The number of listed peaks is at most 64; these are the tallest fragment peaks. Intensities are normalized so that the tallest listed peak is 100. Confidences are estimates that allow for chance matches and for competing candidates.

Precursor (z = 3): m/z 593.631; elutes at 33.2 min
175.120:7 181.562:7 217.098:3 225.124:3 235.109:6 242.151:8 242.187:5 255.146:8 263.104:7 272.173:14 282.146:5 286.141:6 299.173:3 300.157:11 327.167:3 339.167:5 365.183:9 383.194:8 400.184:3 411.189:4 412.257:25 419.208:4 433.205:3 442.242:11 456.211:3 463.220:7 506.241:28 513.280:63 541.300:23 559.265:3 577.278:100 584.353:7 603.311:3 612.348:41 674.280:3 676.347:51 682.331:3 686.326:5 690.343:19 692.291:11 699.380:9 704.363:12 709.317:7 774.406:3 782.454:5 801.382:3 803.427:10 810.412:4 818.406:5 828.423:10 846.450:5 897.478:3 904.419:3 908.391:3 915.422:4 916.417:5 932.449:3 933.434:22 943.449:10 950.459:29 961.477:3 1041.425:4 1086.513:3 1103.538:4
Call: LQK(ac)EYNDK(ac)VASM(ox)PR
Chance of being right: 0.85
Competing matches: something else, 0.15
Mods: acetylation on K3, acetylation on K8 and oxidation on M12; Theoretical neutral mass: 1777.8669 Da; Explained intensity: 70%; Backbone bonds with an ion: 12 of 13; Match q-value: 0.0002; Source protein: Threonine--tRNA ligase, cytoplasmic (THS1, P04801); Position in protein: 59-72; Neutral mass: 1777.871 Da
Peaks accounted for:
- 175.120: y1
- 225.124: b2-NH3
- 242.151: b2
- 255.146: y2-NH3
- 272.173: y2
- 282.146: K(ac)E-H2O internal
- 286.141: DK(ac) internal
- 299.173: QK(ac) internal
- 300.157: K(ac)E internal
- 400.184: NDK(ac) internal
- 412.257: b3
- 419.208: y3
- 442.242: y4-CH4SO
- 463.220: K(ac)EY internal
- 506.241: y4
- 513.280: y5-CH4SO
- 541.300: b4
- 559.265: y5-H2O
- 577.278: y5
- 612.348: y6-CH4SO
- 676.347: y6
- 704.363: b5
- 782.454: y7-CH4SO
- 801.382: b6-NH3
- 818.406: b6
- 846.450: y7
- 897.478: y8-CH4SO
- 915.422: b7-H2O
- 933.434: b7
- 961.477: y8
- 1086.513: b8-NH3
- 1103.538: b8

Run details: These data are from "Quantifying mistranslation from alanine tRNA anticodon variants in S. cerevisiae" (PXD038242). Sampled organism(s): Saccharomyces cerevisiae. The sample: material: cells; medium: medium lacking leucine and uracil. Proteins were cut into peptides with trypsin. Mass spectrometer: Orbitrap Eclipse. Fragmentation method: HCD.